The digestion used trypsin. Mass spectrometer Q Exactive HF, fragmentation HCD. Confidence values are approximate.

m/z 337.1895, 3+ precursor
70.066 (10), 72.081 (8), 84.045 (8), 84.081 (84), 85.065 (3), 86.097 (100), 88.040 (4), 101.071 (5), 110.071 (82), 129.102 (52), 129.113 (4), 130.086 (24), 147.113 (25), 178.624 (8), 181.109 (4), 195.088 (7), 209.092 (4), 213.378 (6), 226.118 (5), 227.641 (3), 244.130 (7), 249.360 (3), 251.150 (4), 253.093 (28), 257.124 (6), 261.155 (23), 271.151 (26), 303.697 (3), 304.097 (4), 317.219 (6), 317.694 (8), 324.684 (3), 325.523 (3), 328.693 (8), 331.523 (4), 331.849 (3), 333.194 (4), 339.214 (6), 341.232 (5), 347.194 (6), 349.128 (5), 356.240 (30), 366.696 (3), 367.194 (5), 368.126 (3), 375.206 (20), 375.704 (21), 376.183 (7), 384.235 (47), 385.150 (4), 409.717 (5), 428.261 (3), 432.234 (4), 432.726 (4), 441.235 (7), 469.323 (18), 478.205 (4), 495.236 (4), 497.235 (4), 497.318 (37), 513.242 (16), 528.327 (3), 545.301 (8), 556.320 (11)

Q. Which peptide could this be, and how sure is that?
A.
#1 RNIIHDNK [0.99]

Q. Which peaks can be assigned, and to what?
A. 147.113 -> y1 +K; 261.155 -> y2 +N; 376.183 -> y3 +D; 513.242 -> y4 +H; 257.124 -> y4^2; 271.151 -> b2 +RN; 384.235 -> b3 +I; 497.318 -> b4 +I; 317.694 -> b5^2 +H; 375.206 -> b6^2 +D; 129.102 -> y1-18; 130.086 -> y1-17; 244.130 -> y2-17; 495.236 -> y4-18; 366.696 -> b6-17^2; 129.113 -> a1; 356.240 -> a3; 469.323 -> a4; 251.150 -> internal IH; 253.093 -> internal HD; 84.081 -> imm. K-17; 86.097 -> imm. L/I; 88.040 -> imm. D; 110.071 -> imm. H